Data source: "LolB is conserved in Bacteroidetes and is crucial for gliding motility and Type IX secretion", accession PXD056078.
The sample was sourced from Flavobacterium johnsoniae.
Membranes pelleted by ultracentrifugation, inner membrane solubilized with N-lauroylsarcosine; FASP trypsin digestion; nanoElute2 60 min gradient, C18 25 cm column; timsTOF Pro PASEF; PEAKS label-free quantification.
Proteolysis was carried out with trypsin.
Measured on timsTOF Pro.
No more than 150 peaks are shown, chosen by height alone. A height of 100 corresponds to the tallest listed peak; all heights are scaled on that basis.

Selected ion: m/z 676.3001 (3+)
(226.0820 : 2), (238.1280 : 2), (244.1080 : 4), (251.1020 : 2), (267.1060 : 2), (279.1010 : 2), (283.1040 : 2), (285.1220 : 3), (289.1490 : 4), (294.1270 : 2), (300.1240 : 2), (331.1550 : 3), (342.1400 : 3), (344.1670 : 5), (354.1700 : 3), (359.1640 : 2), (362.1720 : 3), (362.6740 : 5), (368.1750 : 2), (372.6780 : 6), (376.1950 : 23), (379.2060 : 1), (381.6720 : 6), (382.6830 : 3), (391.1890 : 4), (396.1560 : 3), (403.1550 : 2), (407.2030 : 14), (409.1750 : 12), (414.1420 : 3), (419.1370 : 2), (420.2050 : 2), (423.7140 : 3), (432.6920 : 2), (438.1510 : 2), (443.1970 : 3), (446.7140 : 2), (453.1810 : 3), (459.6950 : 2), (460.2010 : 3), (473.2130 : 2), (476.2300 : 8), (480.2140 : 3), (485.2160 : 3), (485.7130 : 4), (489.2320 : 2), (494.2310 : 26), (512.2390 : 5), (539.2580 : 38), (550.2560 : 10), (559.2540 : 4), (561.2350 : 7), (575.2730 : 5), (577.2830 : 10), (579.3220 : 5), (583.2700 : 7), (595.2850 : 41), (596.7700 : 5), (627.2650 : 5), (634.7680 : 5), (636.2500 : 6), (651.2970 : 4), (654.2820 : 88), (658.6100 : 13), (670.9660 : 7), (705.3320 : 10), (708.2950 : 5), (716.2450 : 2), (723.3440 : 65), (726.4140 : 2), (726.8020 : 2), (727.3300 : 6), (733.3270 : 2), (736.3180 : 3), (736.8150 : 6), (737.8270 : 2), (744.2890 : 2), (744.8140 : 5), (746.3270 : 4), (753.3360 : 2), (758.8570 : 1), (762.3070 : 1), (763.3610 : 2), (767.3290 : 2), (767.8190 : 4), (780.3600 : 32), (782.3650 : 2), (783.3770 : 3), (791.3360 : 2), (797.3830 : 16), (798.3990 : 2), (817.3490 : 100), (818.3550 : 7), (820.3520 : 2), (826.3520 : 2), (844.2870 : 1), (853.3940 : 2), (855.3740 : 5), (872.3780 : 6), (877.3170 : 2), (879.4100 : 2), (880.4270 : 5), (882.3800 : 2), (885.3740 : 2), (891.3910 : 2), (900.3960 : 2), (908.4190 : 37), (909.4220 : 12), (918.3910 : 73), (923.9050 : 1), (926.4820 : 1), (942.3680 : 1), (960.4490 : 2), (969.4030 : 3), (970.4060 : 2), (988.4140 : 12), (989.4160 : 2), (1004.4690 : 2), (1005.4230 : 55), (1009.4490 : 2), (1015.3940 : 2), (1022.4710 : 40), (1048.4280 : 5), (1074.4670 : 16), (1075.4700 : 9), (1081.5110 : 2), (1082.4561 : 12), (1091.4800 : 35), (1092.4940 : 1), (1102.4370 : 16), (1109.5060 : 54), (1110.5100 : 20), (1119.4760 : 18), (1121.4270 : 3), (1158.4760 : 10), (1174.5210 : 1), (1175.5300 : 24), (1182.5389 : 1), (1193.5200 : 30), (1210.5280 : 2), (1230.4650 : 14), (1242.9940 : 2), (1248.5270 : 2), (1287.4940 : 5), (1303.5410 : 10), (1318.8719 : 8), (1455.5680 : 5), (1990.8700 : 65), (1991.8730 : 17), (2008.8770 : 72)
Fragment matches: 376.20 y3 +SNR, 539.26 y4 +Y, 654.28 y5 +D, 817.35 y6 +Y, 409.18 y6++, 918.39 y7 +T, 459.70 y7++, 1005.42 y8 +S, 1119.48 y9 +N, 767.33 y13++, 407.20 b3 +RSY, 494.23 b4 +S, 595.29 b5 +T, 723.34 b6 +Q, 362.17 b6++, 780.36 b7 +G, 908.42 b8 +Q, 1022.47 b9 +N, 1109.51 b10 +S, 1210.53 b11 +T, 744.81 b13++ +YD, 826.35 b14++ +Y, 359.16 y3-NH3, 900.40 y7-H2O, 988.41 y8-NH3, 1102.44 y9-NH3, 1287.49 y11-NH3, 708.30 y12-NH3++, 476.23 b4-H2O, 577.28 b5-H2O, 705.33 b6-H2O, 381.67 b7-H2O++, 891.39 b8-NH3, 1004.47 b9-H2O, 1091.48 b10-H2O, 1193.52 b11-NH3, 596.77 b11-H2O++, 736.32 b13-NH3++, 379.21 a3, 880.43 a8, 1182.54 a11, 251.10 int SY, 818.36 y6 13C, 909.42 b8 13C, 989.42 y8-NH3 13C, 1110.51 b10 13C
Best hit: RSYSTQGQNSTYDYSNR
Assignment confidence: confident
Elemental formula: C83H123N27O33
Calculated mass: 2025.8777 Da
Error: +0.4 ppm
Share of listed intensity explained: 62%
Backbone bonds with an ion: 12 of 16
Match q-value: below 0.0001
From protein: Vitellogenin II (SAMN05444388_102518, A0A1M5JG88)
Species: Flavobacterium johnsoniae
Measured neutral mass: 2025.878 Da